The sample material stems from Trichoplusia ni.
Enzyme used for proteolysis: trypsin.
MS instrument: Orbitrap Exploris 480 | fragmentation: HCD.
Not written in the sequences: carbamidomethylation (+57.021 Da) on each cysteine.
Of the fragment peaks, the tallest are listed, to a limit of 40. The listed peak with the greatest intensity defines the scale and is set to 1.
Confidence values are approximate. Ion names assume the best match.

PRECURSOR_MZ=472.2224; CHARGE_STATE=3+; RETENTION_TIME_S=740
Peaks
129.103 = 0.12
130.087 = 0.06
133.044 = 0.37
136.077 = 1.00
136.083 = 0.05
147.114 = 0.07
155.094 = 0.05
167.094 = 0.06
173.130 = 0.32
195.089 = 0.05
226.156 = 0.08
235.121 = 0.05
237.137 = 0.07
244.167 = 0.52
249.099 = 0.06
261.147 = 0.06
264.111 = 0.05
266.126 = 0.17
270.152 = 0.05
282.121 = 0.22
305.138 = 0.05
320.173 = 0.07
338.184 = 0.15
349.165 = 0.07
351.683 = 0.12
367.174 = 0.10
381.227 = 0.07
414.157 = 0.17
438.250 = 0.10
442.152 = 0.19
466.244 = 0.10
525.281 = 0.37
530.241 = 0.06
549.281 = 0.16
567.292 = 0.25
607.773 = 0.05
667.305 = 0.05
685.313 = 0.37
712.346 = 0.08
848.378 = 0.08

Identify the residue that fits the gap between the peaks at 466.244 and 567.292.
The peaks are 101.048 apart, matching threonine (T) with residue mass 101.048.

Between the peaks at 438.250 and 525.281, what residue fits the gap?
The match is serine (S): gap 87.031, residue mass 87.032.

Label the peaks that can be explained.
- 147.114: y1
- 244.167: y2
- 381.227: y3
- 438.250: y4
- 525.281: y5
- 685.313: y6
- 848.378: y7
- 607.773: y10²⁺
- 338.184: b3
- 466.244: b4
- 567.292: b5
- 129.103: y1-H2O
- 130.087: y1-NH3
- 226.156: y2-H2O
- 667.305: y6-H2O
- 530.241: y9-H2O²⁺
- 320.173: b3-H2O
- 549.281: b5-H2O
- 712.346: b6-H2O
- 173.130: a2
- 167.094: internal GH-CO
- 195.089: internal GH
- 235.121: internal HP
- 237.137: internal VH
- 264.111: internal SGH-H2O
- 266.126: internal HQ
- 282.121: internal SGH
- 349.165: internal HQT-H2O
- 367.174: internal HQT
- 442.152: internal CSGH
- 133.044: imm(C(cam))
- 136.077: imm(Y)

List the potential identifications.
TVHQTYCSGHPK
Reliability: 0.99
Close rivals: none